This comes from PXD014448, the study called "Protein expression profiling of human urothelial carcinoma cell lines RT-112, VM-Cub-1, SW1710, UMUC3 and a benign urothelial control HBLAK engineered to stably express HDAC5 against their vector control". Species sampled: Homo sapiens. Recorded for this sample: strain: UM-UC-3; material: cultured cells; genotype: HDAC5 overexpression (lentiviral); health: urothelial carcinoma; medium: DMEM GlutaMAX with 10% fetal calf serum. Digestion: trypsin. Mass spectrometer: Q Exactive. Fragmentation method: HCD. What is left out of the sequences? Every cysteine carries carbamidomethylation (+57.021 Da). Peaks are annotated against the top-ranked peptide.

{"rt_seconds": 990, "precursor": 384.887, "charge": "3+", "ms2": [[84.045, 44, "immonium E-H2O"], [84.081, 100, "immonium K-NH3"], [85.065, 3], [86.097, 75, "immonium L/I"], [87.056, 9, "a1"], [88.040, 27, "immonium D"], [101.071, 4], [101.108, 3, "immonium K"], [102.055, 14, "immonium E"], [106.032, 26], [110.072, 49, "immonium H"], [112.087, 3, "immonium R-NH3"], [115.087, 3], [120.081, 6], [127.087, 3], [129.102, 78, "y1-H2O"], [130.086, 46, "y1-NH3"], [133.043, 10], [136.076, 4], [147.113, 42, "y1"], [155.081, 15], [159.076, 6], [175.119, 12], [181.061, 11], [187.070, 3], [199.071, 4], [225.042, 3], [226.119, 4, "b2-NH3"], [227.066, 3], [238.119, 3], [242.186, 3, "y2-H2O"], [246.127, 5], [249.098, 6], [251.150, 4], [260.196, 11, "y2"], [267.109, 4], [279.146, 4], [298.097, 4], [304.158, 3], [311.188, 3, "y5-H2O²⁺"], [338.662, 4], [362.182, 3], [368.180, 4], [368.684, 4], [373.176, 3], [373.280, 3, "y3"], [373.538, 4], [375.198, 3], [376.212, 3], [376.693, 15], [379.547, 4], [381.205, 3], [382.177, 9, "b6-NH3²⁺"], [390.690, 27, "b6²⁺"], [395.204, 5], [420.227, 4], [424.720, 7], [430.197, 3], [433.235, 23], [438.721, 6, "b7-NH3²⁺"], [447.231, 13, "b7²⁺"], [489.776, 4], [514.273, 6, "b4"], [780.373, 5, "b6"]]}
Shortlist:
- NKRDEHLLK | high, 99%
Modifications: none
Molecular formula: C49H85N17O15
Calculated mass: 1151.6411 Da
Bonds covered: 4 of 8
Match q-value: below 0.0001
Precursor neutral mass: 1151.639 Da